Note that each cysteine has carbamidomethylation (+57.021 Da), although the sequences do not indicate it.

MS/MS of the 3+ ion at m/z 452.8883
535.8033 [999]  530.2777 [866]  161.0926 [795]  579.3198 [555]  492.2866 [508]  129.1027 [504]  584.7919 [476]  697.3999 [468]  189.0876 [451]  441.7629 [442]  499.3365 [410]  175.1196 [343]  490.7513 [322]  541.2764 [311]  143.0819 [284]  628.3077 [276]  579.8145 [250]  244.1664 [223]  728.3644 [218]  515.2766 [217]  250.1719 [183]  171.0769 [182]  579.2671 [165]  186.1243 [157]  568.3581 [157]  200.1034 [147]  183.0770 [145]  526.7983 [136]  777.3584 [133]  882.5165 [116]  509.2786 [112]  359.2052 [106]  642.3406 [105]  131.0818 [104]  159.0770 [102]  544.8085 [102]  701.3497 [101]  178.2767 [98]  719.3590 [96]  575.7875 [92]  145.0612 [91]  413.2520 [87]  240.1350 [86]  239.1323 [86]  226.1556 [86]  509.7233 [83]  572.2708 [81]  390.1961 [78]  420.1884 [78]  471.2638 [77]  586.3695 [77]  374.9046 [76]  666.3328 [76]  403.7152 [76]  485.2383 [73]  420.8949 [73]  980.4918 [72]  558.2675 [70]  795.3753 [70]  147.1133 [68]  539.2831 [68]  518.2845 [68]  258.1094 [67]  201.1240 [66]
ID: TSSTGKES[Phospho]PKVR 99%
Mods: phosphorylation on S8
Formula: C52H94N17O23P
Monoisotopic mass: 1355.6446 Da
Precursor mass error: -1.1 ppm
Explained intensity: 62%
Observed mass: 1355.643 Da
Order taken from the database: G5-K6, P9-V11
Peak labels:
535.8033 [999][y10-98^2+]  530.2777 [866][?]  161.0926 [795][a2]  579.3198 [555][y11-98^2+]  492.2866 [508][y9-98^2+]  129.1027 [504][?]  584.7919 [476][y10^2+]  697.3999 [468][y6-98]  189.0876 [451][b2]  441.7629 [442][y8-98^2+]  499.3365 [410][y4]  175.1196 [343][y1]  490.7513 [322][y8^2+]  541.2764 [311][y9^2+]  143.0819 [284][?]  628.3077 [276][y11^2+]  579.8145 [250][y11-98^2+ 13C]  244.1664 [223][?]  728.3644 [218][?]  515.2766 [217][?]  250.1719 [183][y4^2+]  171.0769 [182][b2-18]  579.2671 [165][?]  186.1243 [157][int GK]  568.3581 [157][y5-98]  200.1034 [147][?]  183.0770 [145][?]  526.7983 [136][?]  777.3584 [133][?]  882.5165 [116][y8-98]  509.2786 [112][?]  359.2052 [106][?]  642.3406 [105][?]  131.0818 [104][int TG-28]  159.0770 [102][int TG]  544.8085 [102][?]  701.3497 [101][?]  178.2767 [98][?]  719.3590 [96][?]  575.7875 [92][y10-18^2+]  145.0612 [91][?]  413.2520 [87][y7-98^2+]  240.1350 [86][?]  239.1323 [86][?]  226.1556 [86][int PK]  509.7233 [83][?]  572.2708 [81][?]  390.1961 [78][y10^3+]  420.1884 [78][?]  471.2638 [77][?]  586.3695 [77][?]  374.9046 [76][?]  666.3328 [76][y5]  403.7152 [76][?]  485.2383 [73][?]  420.8949 [73][?]  980.4918 [72][y8]  558.2675 [70][?]  795.3753 [70][y6]  147.1133 [68][?]  539.2831 [68][?]  518.2845 [68][?]  258.1094 [67][b3-18]  201.1240 [66][?]

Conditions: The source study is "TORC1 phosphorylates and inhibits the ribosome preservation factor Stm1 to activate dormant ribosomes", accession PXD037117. The study's record names Saccharomyces cerevisiae and Homo sapiens. Conditions of this sample: extract: phosphopeptides (Fe(III)-IMAC enrichment). Mass spectrometer used: Orbitrap Fusion Lumos.